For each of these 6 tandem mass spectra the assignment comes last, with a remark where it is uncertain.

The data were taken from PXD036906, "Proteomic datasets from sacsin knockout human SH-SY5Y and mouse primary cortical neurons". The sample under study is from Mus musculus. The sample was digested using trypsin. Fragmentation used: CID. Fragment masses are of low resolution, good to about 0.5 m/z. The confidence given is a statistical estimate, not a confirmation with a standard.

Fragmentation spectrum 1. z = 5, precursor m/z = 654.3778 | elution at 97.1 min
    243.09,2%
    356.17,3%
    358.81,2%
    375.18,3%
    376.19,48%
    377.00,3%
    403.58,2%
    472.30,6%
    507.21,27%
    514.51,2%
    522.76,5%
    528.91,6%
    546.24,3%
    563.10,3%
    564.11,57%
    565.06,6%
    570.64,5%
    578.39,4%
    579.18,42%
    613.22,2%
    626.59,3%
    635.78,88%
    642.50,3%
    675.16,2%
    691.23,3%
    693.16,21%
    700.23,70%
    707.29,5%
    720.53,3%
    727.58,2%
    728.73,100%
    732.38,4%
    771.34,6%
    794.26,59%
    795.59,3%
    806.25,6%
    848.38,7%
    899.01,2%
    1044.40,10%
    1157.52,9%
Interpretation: [+229.1629]-AAQLIGTC[+57.0215]SQNVAAIQEQVLGLGALRK[+229.1629]
Reliability: 90%
Formula: C136[13C]8H249N39[15N]2O42S
Backbone bonds with an ion: 7 of 26
Taxon: Mus musculus
Precursor neutral mass: 3266.853 Da
Peaks accounted for: y1 376.19; b8 1044.40; y8++ 528.91; y9++ 578.39; y1 M+1 377.00; y10++ 642.50; y4++ 358.81; b4 613.22

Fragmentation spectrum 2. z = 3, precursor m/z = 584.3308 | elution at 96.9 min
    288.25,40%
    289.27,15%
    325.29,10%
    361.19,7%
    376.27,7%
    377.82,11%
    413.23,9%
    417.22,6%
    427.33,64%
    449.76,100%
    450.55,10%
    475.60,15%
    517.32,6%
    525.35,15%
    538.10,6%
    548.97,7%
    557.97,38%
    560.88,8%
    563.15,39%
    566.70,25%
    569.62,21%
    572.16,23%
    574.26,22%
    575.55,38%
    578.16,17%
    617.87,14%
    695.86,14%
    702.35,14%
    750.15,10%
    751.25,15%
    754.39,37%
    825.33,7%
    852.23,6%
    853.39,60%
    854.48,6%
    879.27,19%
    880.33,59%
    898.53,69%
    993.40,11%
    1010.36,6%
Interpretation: [+229.1629]-QPLADVPVQGGVWR
Reliability: 90%
Formula: C77[13C]4H128N21[15N]O21
Backbone bonds with an ion: 7 of 13
Taxon: Mus musculus
Precursor neutral mass: 1749.971 Da
Peaks accounted for: y8++ 449.76; y8 898.53; a2 427.33; b6 853.39; b5 754.39; y5 574.26; b8++ 525.35; b7++ 475.60; y6 702.35; b10++ 617.87; b12++ 695.86; b5++ 377.82; y2 361.19; y4 517.32; b6 M+1 854.48

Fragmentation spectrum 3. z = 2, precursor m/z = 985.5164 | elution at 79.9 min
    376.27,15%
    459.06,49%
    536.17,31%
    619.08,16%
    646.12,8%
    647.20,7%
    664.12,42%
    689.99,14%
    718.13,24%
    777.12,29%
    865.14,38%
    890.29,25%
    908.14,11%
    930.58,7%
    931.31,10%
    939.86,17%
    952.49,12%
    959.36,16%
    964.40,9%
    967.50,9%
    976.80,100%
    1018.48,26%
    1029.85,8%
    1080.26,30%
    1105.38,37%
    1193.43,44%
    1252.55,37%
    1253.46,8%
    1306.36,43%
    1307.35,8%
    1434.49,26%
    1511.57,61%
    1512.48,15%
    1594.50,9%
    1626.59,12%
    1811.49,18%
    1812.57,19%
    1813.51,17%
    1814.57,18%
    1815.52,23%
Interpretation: [+229.1629]-NDC[+57.0215]VFSQLLQC[+57.0215]K[+229.1629]
Reliability: 99%
Formula: C79[13C]8H142N20[15N]2O25S2
Backbone bonds with an ion: 11 of 11
Taxon: Mus musculus
Precursor neutral mass: 1969.018 Da
Peaks accounted for: y10 1511.57; b2 459.06; b8 1193.43; b9 1306.36; y3 664.12; b5 865.14; y7 1105.38; y8 1252.55; y2 536.17; b7 1080.26; y4 777.12; y6 1018.48; b10 1434.49; y5 890.29; b4 718.13; b3 619.08; y10 M+1 1512.48; a4 689.99; y11 1626.59; b11 1594.50; y8 M+1 1253.46; y3-H2O 646.12; b9 M+1 1307.35

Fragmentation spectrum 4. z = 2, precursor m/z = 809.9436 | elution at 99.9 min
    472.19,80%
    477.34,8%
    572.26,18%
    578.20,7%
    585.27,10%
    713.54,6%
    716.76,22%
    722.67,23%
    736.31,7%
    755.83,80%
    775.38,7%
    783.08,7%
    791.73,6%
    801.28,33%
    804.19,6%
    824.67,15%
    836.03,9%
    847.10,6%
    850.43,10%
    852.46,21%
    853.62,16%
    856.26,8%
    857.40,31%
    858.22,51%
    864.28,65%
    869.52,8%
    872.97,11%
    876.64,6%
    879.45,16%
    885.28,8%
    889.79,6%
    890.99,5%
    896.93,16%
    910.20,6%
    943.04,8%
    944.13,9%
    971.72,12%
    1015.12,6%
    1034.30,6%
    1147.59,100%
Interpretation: [+229.1629]-LLEWFNDPSLR
Reliability: 60%
Precursor neutral mass: 1617.873 Da
Peaks accounted for: b7 1147.59; y4 472.19; parent-H2O++ 801.28; b3 585.27; y8 1034.30

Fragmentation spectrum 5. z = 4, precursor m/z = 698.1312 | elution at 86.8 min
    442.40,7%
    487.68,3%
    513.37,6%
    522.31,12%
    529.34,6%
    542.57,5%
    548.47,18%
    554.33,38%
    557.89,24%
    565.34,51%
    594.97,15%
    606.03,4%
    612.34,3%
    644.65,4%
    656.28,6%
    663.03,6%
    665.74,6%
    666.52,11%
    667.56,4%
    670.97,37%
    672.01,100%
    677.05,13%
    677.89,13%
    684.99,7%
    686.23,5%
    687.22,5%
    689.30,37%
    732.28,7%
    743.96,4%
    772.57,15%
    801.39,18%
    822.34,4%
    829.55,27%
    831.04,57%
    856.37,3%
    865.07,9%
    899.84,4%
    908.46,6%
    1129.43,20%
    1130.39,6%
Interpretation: [+229.1629]-VLVATC[+57.0215]TSANGK[+229.1629]PPSAVSWETR
Reliability: 90%
Formula: C116[13C]8H203N31[15N]2O37S
Backbone bonds with an ion: 8 of 21
Taxon: Mus musculus
Precursor neutral mass: 2788.496 Da
Peaks accounted for: b12++ 831.04; y10++ 565.34; y13++ 829.55; y10 1129.43; y12++ 772.57; y14++ 865.07; b2 442.40; y10 M+1 1130.39; y15++ 908.46; a3 513.37; y11++ 743.96; b4 612.34

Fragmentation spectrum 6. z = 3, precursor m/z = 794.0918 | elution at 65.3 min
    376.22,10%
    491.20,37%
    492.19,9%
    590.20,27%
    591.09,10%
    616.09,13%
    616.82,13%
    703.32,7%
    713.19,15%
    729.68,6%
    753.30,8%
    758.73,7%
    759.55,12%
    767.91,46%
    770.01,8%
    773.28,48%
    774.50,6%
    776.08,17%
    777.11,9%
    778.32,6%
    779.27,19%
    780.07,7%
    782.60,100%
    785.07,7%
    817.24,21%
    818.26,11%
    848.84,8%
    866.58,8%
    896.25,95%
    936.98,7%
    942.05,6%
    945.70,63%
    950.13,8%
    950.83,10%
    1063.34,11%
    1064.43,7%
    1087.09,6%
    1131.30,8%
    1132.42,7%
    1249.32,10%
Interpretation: [+229.1629]-SSESQTDVSVSNLNLVDK[+229.1629]
Reliability: 90%
Formula: C94[13C]8H172N24[15N]2O38
Backbone bonds with an ion: 7 of 17
Precursor neutral mass: 2379.254 Da
Peaks accounted for: b13++ 782.60; b15++ 896.25; b16++ 945.70; b13-H2O++ 773.28; y2 491.20; y3 590.20; y5 or y13++ 817.24; y9++ or b10-H2O++ 616.09; b8 1063.34; y3 M+1 591.09; y1 376.22; b10 1249.32; y2 M+1 492.19; y4 703.32; b8 M+1 1064.43